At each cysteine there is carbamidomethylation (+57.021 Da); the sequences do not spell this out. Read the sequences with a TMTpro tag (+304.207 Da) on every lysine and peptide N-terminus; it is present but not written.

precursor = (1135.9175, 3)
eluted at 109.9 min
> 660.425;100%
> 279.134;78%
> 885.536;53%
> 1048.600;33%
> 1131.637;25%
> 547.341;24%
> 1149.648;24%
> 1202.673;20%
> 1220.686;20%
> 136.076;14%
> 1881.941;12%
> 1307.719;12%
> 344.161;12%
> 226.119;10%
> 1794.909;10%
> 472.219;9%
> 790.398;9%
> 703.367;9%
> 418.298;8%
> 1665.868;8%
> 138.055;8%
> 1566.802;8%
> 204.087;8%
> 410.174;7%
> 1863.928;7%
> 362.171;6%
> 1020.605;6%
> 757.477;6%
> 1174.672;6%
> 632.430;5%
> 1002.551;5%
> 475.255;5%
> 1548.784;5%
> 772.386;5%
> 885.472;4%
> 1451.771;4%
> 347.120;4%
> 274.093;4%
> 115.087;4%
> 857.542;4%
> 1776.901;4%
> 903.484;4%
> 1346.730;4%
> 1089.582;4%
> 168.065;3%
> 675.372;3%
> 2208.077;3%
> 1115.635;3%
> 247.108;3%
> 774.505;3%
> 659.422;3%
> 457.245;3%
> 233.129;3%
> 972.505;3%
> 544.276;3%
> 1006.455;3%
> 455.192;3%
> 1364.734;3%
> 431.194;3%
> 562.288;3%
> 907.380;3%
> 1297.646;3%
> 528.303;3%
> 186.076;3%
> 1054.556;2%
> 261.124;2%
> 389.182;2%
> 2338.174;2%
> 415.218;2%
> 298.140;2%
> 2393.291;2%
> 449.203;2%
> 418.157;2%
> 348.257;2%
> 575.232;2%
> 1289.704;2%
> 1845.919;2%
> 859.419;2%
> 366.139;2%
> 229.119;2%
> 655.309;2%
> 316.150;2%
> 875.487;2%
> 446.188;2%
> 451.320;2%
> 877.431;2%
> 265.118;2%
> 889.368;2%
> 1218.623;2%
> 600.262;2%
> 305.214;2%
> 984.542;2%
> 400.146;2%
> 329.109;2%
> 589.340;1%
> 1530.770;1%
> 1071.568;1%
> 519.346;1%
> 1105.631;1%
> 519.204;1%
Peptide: LELPQYTASGSDVESPYTLIDSLVLMPY
Reliability: almost certain
Elemental formula: C149[13C]7H242N30[15N]2O50S
Monoisotopic mass: 3404.7274 Da
Matched intensity: 78%
Cleavages seen: 17 of 27
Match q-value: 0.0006
Precursor neutral mass: 3404.731 Da
Cleavage: one end was not made by the enzyme
Residues the ladder does not order: P16-L25, P27-Y28
Assignments: 279.134 = y2 +PY | 410.174 = y3 +M | 418.298 = b1 +L | 547.341 = b2 +E | 660.425 = b3 +L | 757.477 = b4 +P | 885.536 = b5 +Q | 1048.600 = b6 +Y | 1149.648 = b7 +T | 1220.686 = b8 +A | 1307.719 = b9 +S | 1364.734 = b10 +G | 1451.771 = b11 +S | 1566.802 = b12 +D | 1665.868 = b13 +V | 1794.909 = b14 +E | 1881.941 = b15 +S | 261.124 = y2-H2O | 1131.637 = b7-H2O | 1202.673 = b8-H2O | 1289.704 = b9-H2O | 1346.730 = b10-H2O | 1548.784 = b12-H2O | 1776.901 = b14-H2O | 1863.928 = b15-H2O | 2338.174 = b19-H2O | 519.346 = a2 | 632.430 = a3 | 857.542 = a5 | 1020.605 = a6 | 226.119 = int(PQ) | 229.119 = int(VE) | 247.108 = int(YT-H2O) | 265.118 = int(YT) | 298.140 = int(VES-H2O) | 316.150 = int(VES) | 344.161 = int(PYT-H2O) | 347.120 = int(SGSD) | 362.171 = int(PYT) | 389.182 = int(PQY) | 415.218 = int(DSLV) | 449.203 = int(SPYT) | 475.255 = int(PYTL) | 703.367 = int(PYTLID) | 136.076 = Y immonium | 305.214 = cleaved tag

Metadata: The biological source of the sample is Rattus norvegicus. Sample details: material: hippocampus; time: young adult (8 weeks old at start); tmt mix: ethanol gavage and water gavage rats; fraction: 4. The proteins were cleaved with trypsin. Instrument of acquisition: Q Exactive HF.